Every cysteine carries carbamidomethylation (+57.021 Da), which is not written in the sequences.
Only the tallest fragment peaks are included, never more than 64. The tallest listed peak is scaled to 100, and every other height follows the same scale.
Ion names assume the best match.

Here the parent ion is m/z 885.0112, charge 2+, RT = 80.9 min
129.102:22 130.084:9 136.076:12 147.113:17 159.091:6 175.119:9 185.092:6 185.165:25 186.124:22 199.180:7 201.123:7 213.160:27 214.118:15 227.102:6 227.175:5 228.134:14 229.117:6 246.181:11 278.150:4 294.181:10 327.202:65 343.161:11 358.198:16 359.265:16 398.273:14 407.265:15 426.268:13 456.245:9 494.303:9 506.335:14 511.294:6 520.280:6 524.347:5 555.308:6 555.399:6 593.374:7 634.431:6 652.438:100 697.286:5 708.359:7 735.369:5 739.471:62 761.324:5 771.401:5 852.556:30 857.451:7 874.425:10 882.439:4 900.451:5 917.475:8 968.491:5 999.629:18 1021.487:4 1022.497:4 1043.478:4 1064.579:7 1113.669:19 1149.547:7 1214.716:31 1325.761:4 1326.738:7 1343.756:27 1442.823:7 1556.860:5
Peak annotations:
147.113,y1
246.181,y2
359.265,y3
652.438,y6
739.471,y7
852.556,y8
999.629,y9
1113.669,y10
1214.716,y11
1343.756,y12
1442.823,y13
1556.860,y14
213.160,b2
327.202,b3
426.268,b4
555.308,b5
917.475,b8
129.102,y1-H2O
130.084,y1-NH3
1326.738,y12-NH3
900.451,b8-NH3
185.165,a2
398.273,a4
185.092,SP internal
186.124,NV-CO internal
201.123,IS internal
214.118,NV internal
228.134,LN internal
229.117,VE internal
294.181,PPV internal
343.161,NVE internal
407.265,PPVI internal
456.245,LNVE internal
506.335,PPVIV internal
Interpretation: VLNVETNFISPPVIVK
Conf.: 99%
Elemental formula: C83H137N19O23
Monoisotopic mass: 1768.0135 Da
Share of listed intensity explained: 78%
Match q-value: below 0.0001
Measured neutral mass: 1768.008 Da
Order not fixed by the main ion series: V1-L2, P11-V13

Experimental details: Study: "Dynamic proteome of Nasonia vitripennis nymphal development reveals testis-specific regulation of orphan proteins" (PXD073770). The sample was obtained from Nasonia vitripennis. The proteins were cleaved with trypsin. The data come from Q Exactive HF.